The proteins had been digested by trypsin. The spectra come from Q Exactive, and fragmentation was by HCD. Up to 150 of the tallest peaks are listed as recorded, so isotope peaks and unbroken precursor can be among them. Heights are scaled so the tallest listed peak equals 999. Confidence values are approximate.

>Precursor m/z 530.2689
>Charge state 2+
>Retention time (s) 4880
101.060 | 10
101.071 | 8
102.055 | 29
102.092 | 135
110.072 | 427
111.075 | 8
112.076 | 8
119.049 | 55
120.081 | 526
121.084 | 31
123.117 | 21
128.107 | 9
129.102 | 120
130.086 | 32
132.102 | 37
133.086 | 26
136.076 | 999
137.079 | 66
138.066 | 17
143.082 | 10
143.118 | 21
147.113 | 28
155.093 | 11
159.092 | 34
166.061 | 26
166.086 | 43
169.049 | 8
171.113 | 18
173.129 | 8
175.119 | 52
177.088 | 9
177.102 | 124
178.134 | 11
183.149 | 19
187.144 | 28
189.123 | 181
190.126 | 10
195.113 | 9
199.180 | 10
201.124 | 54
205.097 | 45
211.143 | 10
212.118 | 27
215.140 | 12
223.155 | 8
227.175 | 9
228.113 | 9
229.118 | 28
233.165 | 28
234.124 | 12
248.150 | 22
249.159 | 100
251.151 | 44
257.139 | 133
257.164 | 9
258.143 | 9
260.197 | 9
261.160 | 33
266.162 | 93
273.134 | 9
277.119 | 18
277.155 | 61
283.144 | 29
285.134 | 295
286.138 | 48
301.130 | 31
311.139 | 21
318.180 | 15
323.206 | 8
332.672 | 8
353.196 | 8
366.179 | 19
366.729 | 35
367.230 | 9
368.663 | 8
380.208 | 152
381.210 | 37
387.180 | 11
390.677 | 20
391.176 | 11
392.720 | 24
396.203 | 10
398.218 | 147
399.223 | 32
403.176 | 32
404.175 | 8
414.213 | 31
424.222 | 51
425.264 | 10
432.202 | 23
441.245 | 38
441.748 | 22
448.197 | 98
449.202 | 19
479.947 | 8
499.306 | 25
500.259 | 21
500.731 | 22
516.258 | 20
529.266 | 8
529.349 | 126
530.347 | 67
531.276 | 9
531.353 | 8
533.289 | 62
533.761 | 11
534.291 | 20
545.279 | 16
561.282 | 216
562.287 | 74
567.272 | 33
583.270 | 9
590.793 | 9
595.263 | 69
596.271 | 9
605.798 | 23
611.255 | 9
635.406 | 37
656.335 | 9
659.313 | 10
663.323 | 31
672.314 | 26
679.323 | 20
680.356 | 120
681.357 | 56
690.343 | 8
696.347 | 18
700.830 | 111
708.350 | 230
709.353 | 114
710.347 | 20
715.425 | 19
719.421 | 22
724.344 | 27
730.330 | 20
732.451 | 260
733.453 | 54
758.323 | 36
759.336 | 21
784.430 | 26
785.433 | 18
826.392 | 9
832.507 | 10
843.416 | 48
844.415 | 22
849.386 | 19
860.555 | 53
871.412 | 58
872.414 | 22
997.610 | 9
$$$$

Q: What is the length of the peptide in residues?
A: Residue count: 8.

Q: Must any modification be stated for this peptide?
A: No, none to report.

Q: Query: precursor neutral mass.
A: Applying (m/z − 1.00728) × 2 yields 1058.523 Da.

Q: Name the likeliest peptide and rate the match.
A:
1. HFIYFYLG (confidence 90%)

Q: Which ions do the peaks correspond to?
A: 136.076 [imm. Y], 120.081 [imm. F], 110.072 [imm. H], 285.134 [b2], 708.350 [b5], 561.282 [b4], 189.123 [y2], 380.208 [b3-H2O], 398.218 [b3], 257.139 [a2], 680.356 [a5], 709.353 [b5 iso1], 249.159 [internal IY-CO], 562.287 [b4 iso1], 137.079 [imm. Y iso1], 533.289 [a4], 277.155 [internal IY], 871.412 [b6], 681.357 [a5 iso1], 424.222 [internal FIY], 286.138 [b2 iso1], 843.416 [a6], 381.210 [b3-H2O iso1], 261.160 [internal FI], 399.223 [b3 iso1], 121.084 [imm. F iso1], 283.144 [internal YF-CO], 233.165 [internal FI-CO], 844.415 [a6 iso1], 872.414 [b6 iso1], 311.139 [internal YF], 534.291 [a4 iso1], 171.113 [y2-H2O], 190.126 [y2 iso1], 258.143 [a2 iso1], 111.075 [imm. H iso1], 690.343 [b5-H2O]

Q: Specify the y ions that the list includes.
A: y2.

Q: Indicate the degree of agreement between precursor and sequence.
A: theoretical_mz=530.2686; error=+0.7 ppm.

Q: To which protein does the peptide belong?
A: Dynein light chain 1, cytoplasmic (ctp, Q24117), residues 72 to 79 (not unique: other genes encoding it, 1).

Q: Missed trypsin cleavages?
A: None were missed.